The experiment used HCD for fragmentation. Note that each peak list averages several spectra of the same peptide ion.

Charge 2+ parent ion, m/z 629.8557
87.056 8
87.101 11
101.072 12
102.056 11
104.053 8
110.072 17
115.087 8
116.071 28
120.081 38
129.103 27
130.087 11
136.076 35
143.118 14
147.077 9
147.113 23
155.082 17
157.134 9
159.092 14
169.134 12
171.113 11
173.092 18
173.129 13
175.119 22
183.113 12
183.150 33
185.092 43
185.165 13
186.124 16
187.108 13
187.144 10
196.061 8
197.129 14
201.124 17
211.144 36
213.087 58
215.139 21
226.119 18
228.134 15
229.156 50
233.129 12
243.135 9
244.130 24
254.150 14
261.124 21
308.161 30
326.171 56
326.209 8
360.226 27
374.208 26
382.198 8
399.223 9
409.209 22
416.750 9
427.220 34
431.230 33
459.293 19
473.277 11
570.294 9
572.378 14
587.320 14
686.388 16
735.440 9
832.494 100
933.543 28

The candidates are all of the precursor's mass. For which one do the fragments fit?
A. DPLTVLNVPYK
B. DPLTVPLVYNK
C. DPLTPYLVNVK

Option C. Matched b and y ions by option: 7 for A, 7 for B and 11 for C.

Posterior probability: 99%
Assignments:
y7	832.494
b2	213.087
b3	326.171
y2-NH3	229.156
a2	185.092
PL internal	211.144
imm(Y)	136.076
b4	427.220
PL-CO internal	183.150
b3-H2O	308.161
y8	933.543
y1-H2O	129.103
y3	360.226
PYL internal	374.208
y1	147.113
b4-H2O	409.209
PY internal	261.124
LT internal	215.139
y4	459.293
PYLVNV internal	686.388
PYLVN internal	587.320
LT-H2O internal	197.129
y5	572.378
PY-CO internal	233.129
y1-NH3	130.087
PYLV internal	473.277
LT-CO internal	187.144
y7(2+)	416.750
y6	735.440
a4	399.223
imm(N)	87.056